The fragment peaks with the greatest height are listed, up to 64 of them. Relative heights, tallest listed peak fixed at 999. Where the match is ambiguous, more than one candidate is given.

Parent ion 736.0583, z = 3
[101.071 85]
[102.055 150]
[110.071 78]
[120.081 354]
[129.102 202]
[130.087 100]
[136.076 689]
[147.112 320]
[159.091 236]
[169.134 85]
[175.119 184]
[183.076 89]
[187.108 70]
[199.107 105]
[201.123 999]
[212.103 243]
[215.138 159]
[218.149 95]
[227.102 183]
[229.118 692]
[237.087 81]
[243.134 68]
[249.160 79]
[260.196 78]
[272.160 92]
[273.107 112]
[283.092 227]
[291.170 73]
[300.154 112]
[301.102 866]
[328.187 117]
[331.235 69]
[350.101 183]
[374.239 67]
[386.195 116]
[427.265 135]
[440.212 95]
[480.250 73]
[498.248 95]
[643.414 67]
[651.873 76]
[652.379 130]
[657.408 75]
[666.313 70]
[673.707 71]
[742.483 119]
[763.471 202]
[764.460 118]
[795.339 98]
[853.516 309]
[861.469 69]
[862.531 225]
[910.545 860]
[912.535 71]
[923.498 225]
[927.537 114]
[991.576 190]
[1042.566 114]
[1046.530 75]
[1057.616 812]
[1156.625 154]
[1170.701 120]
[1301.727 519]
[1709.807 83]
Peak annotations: imm E 102.055 | y1-H2O 129.102 | y1-NH3 130.087 | imm Y 136.076 | y1 147.112 | a2 201.123 | b2 229.118 | y2 260.196 | b3 328.187 | int. EPNV 440.212 | b5-H2O 498.248 | y6 763.471 | y7 862.531 | y8 991.576 | y11 1301.727
What it could be: {"DIVSTYPEPNVEVYNILLK": "high"}
Monoisotopic mass: 2205.1569 Da; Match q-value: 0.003; Protein match: ABC transporter domain-containing protein (Dmel\CG1801, Q9VRG5); Species: Drosophila melanogaster; Precursor neutral mass: 2205.153 Da; Residues whose order the peaks leave open: D1-I2, S4-E8, P9-V11, Y14-L17

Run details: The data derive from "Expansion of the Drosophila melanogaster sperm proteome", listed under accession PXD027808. The sample analysed here came from Drosophila melanogaster. Sample details: strain: w1118; material: sperm from seminal vesicles; time: 7 days old; medium: cornmeal medium. The digest was prepared with trypsin. Spectra were acquired on Q Exactive.